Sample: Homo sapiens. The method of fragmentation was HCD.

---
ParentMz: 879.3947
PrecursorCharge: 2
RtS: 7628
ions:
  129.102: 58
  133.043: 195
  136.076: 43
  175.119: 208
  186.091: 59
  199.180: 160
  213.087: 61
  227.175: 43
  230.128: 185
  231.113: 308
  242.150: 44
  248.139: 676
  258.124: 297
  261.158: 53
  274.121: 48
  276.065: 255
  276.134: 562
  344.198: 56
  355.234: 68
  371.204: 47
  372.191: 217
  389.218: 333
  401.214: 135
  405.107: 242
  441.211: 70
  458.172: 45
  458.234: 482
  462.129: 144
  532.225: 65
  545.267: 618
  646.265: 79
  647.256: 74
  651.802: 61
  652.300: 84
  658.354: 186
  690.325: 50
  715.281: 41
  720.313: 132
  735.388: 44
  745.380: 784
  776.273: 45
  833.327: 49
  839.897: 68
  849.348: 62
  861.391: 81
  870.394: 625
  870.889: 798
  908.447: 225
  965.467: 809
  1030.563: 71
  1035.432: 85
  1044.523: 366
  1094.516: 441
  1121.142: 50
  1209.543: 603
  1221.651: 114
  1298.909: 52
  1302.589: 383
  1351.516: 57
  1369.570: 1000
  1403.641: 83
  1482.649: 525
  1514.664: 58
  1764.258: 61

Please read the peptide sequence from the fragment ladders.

The precursor, m/z 879.3947 with charge state 2+, has neutral mass 1756.775 Da.

y-ion series, C-terminus onward, starting at 19.018 (water plus a proton):
y1 175.119: +156.101 = R
y3 401.214: +226.095 = a gap that fits E + P (order open)
y4 458.234: +57.020 = G
y5 545.267: +87.033 = S
y6 658.354: +113.087 = L/I
y7 745.380: +87.026 = S
y8 908.447: +163.067 = Y
y9 965.467: +57.020 = G
y10 1094.516: +129.049 = E
y11 1209.543: +115.027 = D
y12 1369.570: +160.027 = C(+57.02)
y13 1482.649: +113.079 = L/I
Remaining mass between the last y ion and MH+: 275.13 = a gap that fits F + Q, or K + M(+15.99) (order open)

The b series is read from the N-terminus and starts from a proton (1.007):
b2 276.134: +275.127 = a gap that fits F + Q, or K + M(+15.99) (order open)
b3 389.218: +113.084 = L/I

What the steps support is [gap 275.127]LC(+57.02)DEGYSLSG[gap 226.095]R; they leave the rest open. Any L could be I.

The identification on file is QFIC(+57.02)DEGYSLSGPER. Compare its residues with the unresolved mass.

QF weighs 275.127, for the gap of 275.127.
PE weighs 226.095, for the gap of 226.095.
Calculated mass 1756.773 Da; observed 1756.775 Da.

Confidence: 0.99
Peak labels: 175.12 -> y(1), 401.21 -> y(3), 458.23 -> y(4), 545.27 -> y(5), 658.35 -> y(6), 745.38 -> y(7), 908.45 -> y(8), 965.47 -> y(9), 1094.52 -> y(10), 1209.54 -> y(11), 1369.57 -> y(12), 1482.65 -> y(13), 276.13 -> b(2), 389.22 -> b(3), 441.21 -> y(4)-NH3, 258.12 -> b(2)-H2O, 371.20 -> b(3)-H2O, 372.19 -> b(3)-NH3, 532.23 -> b(4)-NH3, 646.27 -> b(5)-H2O, 248.14 -> a(2), 870.39 -> p-H2O++, 261.16 -> internal FI, 274.12 -> internal IC(+57.02), 276.07 -> internal C(+57.02)D, 405.11 -> internal C(+57.02)DE, 462.13 -> internal C(+57.02)DEG, 133.04 -> C(cam) immonium, 136.08 -> Y immonium, 870.89 -> p-H2O++ M+1